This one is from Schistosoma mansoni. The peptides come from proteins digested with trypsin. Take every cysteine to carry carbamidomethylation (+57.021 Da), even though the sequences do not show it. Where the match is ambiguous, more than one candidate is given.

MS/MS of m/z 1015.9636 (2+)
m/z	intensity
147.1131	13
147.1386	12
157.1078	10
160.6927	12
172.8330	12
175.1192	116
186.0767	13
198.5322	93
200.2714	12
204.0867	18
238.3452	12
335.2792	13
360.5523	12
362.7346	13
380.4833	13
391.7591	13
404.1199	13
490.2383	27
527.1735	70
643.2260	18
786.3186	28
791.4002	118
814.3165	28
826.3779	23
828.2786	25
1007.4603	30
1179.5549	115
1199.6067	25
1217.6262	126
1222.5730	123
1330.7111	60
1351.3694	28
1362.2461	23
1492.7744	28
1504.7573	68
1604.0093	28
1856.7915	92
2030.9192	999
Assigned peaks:
y1	175.1192
y5	490.2383
y8	791.4002
y10	1007.4603
y12	1217.6262
y13	1330.7111
y15	1504.7573
b5	527.1735
b8	814.3165
b19	1856.7915
y1-H2O	157.1078
y12-H2O	1199.6067
precursor	2030.9192
Interpretation: NSSSESSIPLSESTIGGSNR + a sodium ion in place of a proton (+21.982 Da) (site open) (uncertain)
Measured neutral mass: 2029.913 Da